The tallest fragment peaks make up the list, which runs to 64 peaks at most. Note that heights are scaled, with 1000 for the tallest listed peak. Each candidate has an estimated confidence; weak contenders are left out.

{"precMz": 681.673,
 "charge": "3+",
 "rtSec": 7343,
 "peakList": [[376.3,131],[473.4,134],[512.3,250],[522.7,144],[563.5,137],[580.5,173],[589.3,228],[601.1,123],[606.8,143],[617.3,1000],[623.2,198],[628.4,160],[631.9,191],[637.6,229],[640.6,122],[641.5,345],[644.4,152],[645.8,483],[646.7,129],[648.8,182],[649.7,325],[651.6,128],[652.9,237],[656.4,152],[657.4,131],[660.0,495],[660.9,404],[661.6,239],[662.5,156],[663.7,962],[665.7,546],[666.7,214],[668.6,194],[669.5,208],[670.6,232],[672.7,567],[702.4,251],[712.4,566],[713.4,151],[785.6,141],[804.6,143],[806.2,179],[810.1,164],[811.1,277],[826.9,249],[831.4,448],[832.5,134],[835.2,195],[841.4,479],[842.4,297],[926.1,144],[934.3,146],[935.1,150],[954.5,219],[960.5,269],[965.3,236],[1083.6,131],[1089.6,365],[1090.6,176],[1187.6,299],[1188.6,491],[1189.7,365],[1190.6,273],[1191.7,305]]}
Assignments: y(4) at 512.3, y(5) at 641.5, y(6) at 712.4, y(7) at 841.4, y(8) at 954.5, y(9) at 1083.6, y(10)^2 at 606.8, b(3) at 589.3, b(4) at 702.4, b(5) at 831.4, b(6) at 960.5, b(7) at 1089.6, b(12)^2 at 835.2, b(14)^2 at 935.1, b(14)-18^2 at 926.1, y(6) M+1 at 713.4, b(5) M+1 at 832.5, y(7) M+1 at 842.4, b(7) M+1 at 1090.6
Suggested sequence: [TMT6plex]-TEELEEEIEAEHTVR (99%)
Modifications: a TMT 6/10/11-plex tag on the N-terminus
Formula: C83[13C]4H140N21[15N]O34
Cleavages seen: 11 of 14
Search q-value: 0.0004
Measured neutral mass: 2041.997 Da

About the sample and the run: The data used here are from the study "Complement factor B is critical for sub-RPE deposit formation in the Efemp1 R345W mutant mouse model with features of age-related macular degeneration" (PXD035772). Origin (species): Mus musculus. Proteins were cut into peptides with trypsin. The measurements used Orbitrap Fusion Lumos as the mass spectrometer and CID for fragmentation. Fragment m/z values are accurate only to about 0.5.